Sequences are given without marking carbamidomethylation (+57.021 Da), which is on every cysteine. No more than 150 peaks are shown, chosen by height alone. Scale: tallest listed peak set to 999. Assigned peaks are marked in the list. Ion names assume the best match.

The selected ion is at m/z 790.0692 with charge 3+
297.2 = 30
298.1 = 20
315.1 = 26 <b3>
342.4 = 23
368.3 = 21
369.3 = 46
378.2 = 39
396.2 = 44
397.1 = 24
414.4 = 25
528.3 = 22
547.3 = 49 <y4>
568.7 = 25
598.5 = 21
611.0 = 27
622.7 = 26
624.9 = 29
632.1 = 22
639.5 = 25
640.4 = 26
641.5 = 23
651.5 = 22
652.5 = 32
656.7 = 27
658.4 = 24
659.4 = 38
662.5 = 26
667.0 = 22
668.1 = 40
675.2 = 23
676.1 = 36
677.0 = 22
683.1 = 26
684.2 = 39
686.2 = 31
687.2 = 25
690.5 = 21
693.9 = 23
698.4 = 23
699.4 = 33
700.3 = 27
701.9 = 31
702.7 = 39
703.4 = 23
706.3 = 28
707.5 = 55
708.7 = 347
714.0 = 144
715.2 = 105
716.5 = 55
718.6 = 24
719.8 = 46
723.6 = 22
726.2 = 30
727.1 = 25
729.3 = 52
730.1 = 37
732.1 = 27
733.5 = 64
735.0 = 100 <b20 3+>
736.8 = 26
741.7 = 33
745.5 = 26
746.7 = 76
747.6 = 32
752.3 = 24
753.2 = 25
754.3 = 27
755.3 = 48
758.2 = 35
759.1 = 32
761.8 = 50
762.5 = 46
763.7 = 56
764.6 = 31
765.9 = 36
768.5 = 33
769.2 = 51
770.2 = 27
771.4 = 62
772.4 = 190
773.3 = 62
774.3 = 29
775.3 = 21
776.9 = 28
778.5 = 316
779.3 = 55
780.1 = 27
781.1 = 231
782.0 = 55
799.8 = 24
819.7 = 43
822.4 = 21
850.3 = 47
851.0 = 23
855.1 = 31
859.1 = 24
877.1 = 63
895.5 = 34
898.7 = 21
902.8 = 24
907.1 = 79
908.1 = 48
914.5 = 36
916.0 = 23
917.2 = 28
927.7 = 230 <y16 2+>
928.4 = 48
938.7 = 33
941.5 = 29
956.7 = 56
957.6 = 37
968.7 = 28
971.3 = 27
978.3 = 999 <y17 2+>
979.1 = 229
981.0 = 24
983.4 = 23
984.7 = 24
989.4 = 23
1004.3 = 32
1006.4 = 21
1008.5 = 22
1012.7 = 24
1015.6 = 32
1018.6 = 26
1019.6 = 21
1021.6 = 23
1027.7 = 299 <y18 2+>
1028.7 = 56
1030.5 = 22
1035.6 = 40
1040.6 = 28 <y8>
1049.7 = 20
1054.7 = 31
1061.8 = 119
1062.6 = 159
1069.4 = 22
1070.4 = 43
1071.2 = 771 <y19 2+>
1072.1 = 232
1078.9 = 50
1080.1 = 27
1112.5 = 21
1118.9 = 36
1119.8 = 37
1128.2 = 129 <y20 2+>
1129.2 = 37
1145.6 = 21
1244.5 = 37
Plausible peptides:
* INSVTTDNIGLLSQLDHPHFF | 99%
Error: -0.1 ppm
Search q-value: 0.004
Precursor neutral mass: 2367.186 Da
Residues the ladder does not order: T6-S13, Q14-H17, P18-F20

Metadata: The sample: run type: standard; material: synthetic tryptic peptide pool. MS/MS on Orbitrap Fusion ETD, fragmentation by CID. Expect fragment mass errors of up to 0.5 m/z. Origin: chemical peptide synthesis.